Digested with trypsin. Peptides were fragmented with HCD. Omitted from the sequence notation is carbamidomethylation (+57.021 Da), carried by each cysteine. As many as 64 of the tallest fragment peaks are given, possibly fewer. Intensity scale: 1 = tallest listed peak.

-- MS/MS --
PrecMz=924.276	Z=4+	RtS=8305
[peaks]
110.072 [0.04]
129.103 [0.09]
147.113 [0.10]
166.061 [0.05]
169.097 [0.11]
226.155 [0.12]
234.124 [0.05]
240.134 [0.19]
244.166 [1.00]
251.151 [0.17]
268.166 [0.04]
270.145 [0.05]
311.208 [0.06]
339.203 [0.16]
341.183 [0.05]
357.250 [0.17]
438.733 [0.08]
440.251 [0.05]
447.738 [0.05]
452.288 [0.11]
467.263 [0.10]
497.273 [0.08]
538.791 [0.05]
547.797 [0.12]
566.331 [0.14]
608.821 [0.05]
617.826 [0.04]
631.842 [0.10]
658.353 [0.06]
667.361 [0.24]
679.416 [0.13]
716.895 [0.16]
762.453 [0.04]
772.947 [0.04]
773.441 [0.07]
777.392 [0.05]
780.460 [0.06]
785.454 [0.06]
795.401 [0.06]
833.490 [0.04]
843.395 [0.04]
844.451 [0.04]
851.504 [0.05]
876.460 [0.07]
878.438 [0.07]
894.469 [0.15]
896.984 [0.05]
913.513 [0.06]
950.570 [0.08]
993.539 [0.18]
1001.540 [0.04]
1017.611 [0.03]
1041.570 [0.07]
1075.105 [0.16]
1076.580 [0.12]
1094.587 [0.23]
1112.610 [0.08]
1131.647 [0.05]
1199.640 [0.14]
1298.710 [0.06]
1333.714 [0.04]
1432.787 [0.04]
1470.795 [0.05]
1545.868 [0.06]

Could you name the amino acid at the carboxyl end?
K = lysine.

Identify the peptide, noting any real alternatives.
#1 IHPSTASTVVTPAAVLPGLAQVITAVSAQQNSNLIPK 99%

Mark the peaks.
110.072  Imm-H
129.103  y1-18
147.113  y1
169.097  int. PA
226.155  y2-18
240.134  int. PAA
244.166  y2
251.151  b2
268.166  int. LPG
270.145  int. TPA
339.203  int. PAAV
341.183  int. TPAA
357.250  y3
438.733  b9-18(2+)
447.738  b9(2+)
452.288  int. PAAVL
467.263  int. PGLAQ
497.273  b10(2+)
538.791  b11-18(2+)
547.797  b11(2+)
566.331  int. PGLAQV
631.842  b13(2+)
658.353  b14-18(2+)
667.361  b14(2+)
716.895  b15(2+)
773.441  b16(2+)
777.392  b8-18
785.454  y7
795.401  b8
876.460  b9-18
894.469  b9
913.513  y8
993.539  b10
1041.570  y9
1075.105  y21(2+)
1076.580  b11-18
1094.587  b11
1112.610  y10
1131.647  y22(2+)
1199.640  y11
1298.710  y12
1333.714  b14
1432.787  b15
1470.795  y14
1545.868  b16

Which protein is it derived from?
Zinc fingers and homeoboxes protein 1 (ZHX1, Q9UKY1), residues 242 to 278.

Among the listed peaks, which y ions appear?
y1, y2, y3, y7, y8, y9, y10, y11, y12, y14, y21 and y22.